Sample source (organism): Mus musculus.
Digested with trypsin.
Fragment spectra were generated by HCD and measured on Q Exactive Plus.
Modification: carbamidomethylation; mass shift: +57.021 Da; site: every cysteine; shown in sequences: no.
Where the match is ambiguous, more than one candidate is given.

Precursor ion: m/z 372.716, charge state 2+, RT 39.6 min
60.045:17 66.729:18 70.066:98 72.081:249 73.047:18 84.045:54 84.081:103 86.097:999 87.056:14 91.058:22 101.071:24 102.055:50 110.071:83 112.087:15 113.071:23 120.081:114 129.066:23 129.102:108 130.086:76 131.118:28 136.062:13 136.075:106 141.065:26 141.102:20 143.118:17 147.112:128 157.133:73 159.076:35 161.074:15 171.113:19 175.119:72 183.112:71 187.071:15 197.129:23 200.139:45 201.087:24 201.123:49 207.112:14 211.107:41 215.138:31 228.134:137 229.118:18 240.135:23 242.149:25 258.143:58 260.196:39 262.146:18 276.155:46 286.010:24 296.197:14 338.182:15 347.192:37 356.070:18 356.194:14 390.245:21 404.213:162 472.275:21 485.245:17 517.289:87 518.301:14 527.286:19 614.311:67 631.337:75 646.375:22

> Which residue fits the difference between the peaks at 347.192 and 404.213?
The difference is 57.021, which corresponds to glycine (G), residue mass 57.021.

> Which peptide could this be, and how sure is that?
LNIGAEK
Estimated confidence: firm

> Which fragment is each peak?
86.097 (immonium L/I) | 404.213 (y4) | 228.134 (b2) | 147.112 (y1) | 129.102 (y1-H2O) | 84.081 (immonium K-NH3) | 130.086 (y1-NH3) | 631.337 (y6) | 614.311 (y6-NH3) | 258.143 (y2-H2O) | 84.045 (immonium E-H2O) | 102.055 (immonium E) | 276.155 (y2) | 200.139 (a2) | 211.107 (b2-NH3) | 347.192 (y3) | 242.149 (int(IGA)) | 201.087 (int(AE)) | 101.071 (int(GA-CO)) | 129.066 (int(GA)) | 171.113 (int(IG)) | 143.118 (int(IG-CO)) | 87.056 (immonium N) | 356.194 (int(NIGA))

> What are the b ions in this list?
b2.